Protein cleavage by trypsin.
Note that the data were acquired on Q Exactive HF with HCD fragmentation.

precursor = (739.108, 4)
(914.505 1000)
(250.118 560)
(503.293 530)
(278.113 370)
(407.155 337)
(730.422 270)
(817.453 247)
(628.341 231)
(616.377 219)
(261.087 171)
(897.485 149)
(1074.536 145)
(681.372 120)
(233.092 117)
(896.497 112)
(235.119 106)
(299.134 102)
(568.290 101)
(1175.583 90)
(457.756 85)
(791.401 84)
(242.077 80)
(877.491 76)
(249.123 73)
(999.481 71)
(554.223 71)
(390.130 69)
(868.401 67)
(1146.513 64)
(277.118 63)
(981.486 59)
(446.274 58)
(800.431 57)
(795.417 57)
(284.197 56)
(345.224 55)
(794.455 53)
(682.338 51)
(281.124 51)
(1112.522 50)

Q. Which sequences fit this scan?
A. NYEFMWNPHLGYILTC[Carbamidomethyl]PSNLGTGLR (0.99)

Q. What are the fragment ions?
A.
914.51 y9
250.12 a2
503.29 y5
278.11 b2
407.16 b3
730.42 y7
817.45 y8
616.38 y6
261.09 b2-NH3
897.49 y9-NH3
1074.54 y10
681.37 int(PHLGYI)
896.50 y9-H2O
235.12 int(PH)
299.13 int(PSN)
568.29 int(PHLGY)
1175.58 y11
457.76 y9^2+
249.12 int(EF-CO)
554.22 b4
390.13 b3-NH3
277.12 int(EF)
446.27 y4
800.43 y8-NH3
345.22 y3
281.12 int(PSN-H2O)

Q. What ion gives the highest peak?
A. The m/z 914.505 peak is y9, meaning the last 9 residues (PSNLGTGLR), charge 1+.

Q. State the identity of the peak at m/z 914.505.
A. m/z 914.505 is due to y9, that is, the last 9 residues (PSNLGTGLR), charge 1+.

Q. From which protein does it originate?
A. Creatine kinase B-type (CKB, A0ABI7XBY7), residues 351 to 375.

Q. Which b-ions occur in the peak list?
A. b2, b3 and b4.